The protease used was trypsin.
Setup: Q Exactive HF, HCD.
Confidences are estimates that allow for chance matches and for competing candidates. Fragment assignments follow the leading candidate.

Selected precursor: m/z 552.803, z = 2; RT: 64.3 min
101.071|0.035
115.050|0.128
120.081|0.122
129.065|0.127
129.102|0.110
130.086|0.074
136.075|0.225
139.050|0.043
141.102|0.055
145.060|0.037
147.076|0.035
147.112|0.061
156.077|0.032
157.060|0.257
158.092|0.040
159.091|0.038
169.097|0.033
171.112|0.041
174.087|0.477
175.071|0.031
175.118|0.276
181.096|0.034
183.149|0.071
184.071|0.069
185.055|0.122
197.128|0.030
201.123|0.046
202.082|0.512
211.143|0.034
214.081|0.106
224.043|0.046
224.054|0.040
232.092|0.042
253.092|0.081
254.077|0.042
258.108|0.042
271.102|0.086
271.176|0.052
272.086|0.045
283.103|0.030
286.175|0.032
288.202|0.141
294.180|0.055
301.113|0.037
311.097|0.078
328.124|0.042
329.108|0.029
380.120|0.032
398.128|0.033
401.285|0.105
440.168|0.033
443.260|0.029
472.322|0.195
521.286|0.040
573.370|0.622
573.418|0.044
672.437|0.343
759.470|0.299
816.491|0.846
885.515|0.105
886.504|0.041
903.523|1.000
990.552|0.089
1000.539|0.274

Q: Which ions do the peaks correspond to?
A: 145.06 = int(SG) | 147.08 = int(SS-CO) | 157.06 = int(SS-H2O) | 158.09 = y1-NH3 | 174.09 = a2 | 175.07 = int(SS) | 175.12 = y1 | 184.07 = b2-H2O | 185.06 = b2-NH3 | 201.12 = int(VT) | 202.08 = b2 | 214.08 = int(SSG-H2O) | 232.09 = int(SSG) | 271.10 = b3-H2O | 271.18 = y2-NH3 | 272.09 = b3-NH3 | 286.18 = int(TAL) | 288.20 = y2 | 328.12 = b4-H2O | 329.11 = b4-NH3 | 401.29 = y3 | 443.26 = y9-H2O++ | 472.32 = y4 | 573.37 = y5 | 672.44 = y6 | 759.47 = y7 | 816.49 = y8 | 885.52 = y9-H2O | 886.50 = y9-NH3 | 903.52 = y9 | 990.55 = y10

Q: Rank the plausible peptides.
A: NSSGSVTALLR (secure)

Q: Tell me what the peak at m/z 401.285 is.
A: That peak, m/z 401.285, is y3: the last 3 residues (LLR), charge 1+.